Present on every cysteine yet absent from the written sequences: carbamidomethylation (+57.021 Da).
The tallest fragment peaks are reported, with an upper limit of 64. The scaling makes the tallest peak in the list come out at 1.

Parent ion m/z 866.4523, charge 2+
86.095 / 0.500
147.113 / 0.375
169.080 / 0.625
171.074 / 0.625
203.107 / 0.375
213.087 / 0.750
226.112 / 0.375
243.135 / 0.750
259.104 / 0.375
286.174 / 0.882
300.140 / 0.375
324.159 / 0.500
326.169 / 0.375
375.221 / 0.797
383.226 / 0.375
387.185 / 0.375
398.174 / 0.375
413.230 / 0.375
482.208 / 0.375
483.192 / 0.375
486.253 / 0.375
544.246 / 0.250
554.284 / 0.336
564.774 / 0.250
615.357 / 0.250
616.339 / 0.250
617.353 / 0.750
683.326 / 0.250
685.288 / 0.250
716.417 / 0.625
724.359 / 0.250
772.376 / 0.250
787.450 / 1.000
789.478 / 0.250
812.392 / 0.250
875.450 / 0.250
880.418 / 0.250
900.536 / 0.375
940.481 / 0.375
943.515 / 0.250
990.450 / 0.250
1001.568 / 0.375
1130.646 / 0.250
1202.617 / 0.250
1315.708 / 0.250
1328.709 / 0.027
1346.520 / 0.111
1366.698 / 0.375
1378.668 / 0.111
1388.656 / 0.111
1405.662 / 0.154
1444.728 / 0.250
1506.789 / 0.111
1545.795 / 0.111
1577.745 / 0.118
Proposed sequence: VSTEGQETLAVLEVEK [very high, 99%]
Calculated monoisotopic mass: 1730.8938 Da
Intensity explained: 35%
Backbone bonds with an ion: 11 of 15
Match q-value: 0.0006
Species: Bos taurus
Assigned peaks:
147.113	y1
375.221	y3
617.353	y5
716.417	y6
787.450	y7
900.536	y8
1001.568	y9
1130.646	y10
1315.708	y12
1444.728	y13
1545.795	y14
486.253	y4-H2O
286.174	internal TLA
86.095	Imm-L/I

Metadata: The sample material stems from Bos taurus. The protease here was trypsin. Which instrument? TripleTOF 5600.